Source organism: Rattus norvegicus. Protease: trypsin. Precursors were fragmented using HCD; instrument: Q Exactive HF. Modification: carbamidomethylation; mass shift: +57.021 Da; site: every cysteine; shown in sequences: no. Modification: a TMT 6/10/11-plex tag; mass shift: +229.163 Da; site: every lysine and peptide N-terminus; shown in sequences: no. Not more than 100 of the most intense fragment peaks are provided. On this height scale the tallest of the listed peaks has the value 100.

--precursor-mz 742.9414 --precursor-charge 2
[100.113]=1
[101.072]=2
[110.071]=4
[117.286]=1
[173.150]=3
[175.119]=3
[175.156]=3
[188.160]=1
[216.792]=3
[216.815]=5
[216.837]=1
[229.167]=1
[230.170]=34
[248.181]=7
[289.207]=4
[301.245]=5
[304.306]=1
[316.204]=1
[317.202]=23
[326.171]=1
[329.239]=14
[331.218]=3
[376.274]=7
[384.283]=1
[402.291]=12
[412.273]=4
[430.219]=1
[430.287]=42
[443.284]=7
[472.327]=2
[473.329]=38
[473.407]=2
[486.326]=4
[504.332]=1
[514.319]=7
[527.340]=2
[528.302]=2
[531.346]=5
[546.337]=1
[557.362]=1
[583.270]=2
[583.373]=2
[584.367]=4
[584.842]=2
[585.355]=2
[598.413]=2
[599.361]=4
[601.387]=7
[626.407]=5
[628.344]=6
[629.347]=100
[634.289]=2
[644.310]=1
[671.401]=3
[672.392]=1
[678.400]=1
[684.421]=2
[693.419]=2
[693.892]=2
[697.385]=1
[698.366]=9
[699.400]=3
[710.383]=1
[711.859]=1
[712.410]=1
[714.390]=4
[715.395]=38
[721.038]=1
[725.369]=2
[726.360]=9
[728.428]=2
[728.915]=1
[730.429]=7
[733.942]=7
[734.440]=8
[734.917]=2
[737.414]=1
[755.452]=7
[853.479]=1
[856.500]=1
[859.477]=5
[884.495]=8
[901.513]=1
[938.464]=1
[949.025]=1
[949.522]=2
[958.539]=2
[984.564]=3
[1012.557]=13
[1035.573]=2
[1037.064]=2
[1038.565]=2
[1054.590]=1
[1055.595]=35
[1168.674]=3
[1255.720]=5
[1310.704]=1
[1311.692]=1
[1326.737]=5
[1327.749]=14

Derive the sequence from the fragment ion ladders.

For the precursor at m/z 742.9414 in charge state 2+, the neutral mass is 1483.868 Da.

Reading the y ions from the C-terminus, with water plus a proton (19.018) as the start:
y1 376.274: +357.256 = K(+229.16)
y2 473.329: +97.055 = P
y3 601.387: +128.058 = Q
y4 730.429: +129.042 = E
y5 859.477: +129.048 = E
y6 958.539: +99.062 = V
y7 1055.595: +97.056 = P
y8 1168.674: +113.079 = L/I
Difference between MH+ and the last y ion: 316.20 = S with the terminal +229.16

The b series is read from the N-terminus and starts from a proton (1.007):
b1 317.202: +316.195 = S with the terminal +229.16
b2 430.287: +113.085 = L/I
b3 527.340: +97.053 = P
b4 626.407: +99.067 = V
b5 755.452: +129.045 = E
b6 884.495: +129.043 = E
b7 1012.557: +128.062 = Q
MH+ - H2O - last b ion: 454.31 = tentatively K(+229.16) + P, order unknown

Answer: the peptide is SLPVEEQPK, with calculated mass 1483.865 Da. The ladders do not distinguish L from I.

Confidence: very high
Assignments: 101.072: immonium Q; 230.170: tag ion; 289.207: a1; 317.202: b1; 326.171: int(PVE); 376.274: y1; 402.291: a2; 412.273: b2-H2O; 430.287: b2; 473.329: y2; 527.340: b3; 528.302: y7++; 583.270: int(PVEEQ); 583.373: y3-H2O; 584.367: y3-NH3; 584.842: y8++; 598.413: a4; 601.387: y3; 626.407: b4; 730.429: y4; 733.942: precursor-H2O++; 734.440: precursor-H2O++ 13C; 755.452: b5; 856.500: a6; 859.477: y5; 884.495: b6; 958.539: y6; 984.564: a7; 1012.557: b7; 1038.565: y7-NH3; 1055.595: y7; 1168.674: y8